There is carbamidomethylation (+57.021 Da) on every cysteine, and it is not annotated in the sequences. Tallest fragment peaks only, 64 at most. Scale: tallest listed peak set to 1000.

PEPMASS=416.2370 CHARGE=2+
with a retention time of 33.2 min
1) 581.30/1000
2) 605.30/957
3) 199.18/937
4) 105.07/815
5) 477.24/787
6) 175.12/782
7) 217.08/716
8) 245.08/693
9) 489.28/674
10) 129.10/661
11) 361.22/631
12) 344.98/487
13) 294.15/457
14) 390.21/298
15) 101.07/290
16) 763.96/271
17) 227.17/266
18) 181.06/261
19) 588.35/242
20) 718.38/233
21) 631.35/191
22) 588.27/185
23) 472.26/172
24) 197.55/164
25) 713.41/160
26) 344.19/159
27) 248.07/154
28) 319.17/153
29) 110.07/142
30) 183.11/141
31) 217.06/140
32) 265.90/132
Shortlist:
1. LLQSASGR (high)
Modifications: none | Monoisotopic mass: 830.4610 Da | Error: -1.9 ppm | Bond coverage: 6 of 7 | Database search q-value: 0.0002 | Protein match: Midasin (Mdn1, A2ANY6) | Precursor neutral mass: 830.459 Da | Order not fixed by the main ion series: S6-G7
Peaks accounted for: 175.12 y1+; 319.17 y3+; 390.21 y4+; 477.24 y5+; 605.30 y6+; 718.38 y7+; 227.17 b2+; 588.27 y6-NH3+; 294.15 y6-H2O++; 199.18 a2+; 101.07 imm(Q)

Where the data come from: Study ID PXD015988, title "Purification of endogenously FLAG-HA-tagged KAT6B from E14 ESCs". The sample comes from Mus musculus. Sample details: strain: E14 embryonic stem cells; material: nuclear extract; genotype: endogenous N-terminal FLAG-HA-tagged Kat6b; treatment: FLAG affinity purification, bait KAT6B; extract: anti-FLAG pull-down eluate, in-gel trypsin digest. Enzyme used for proteolysis: trypsin. Fragmentation by HCD; spectra measured on Orbitrap Fusion Lumos.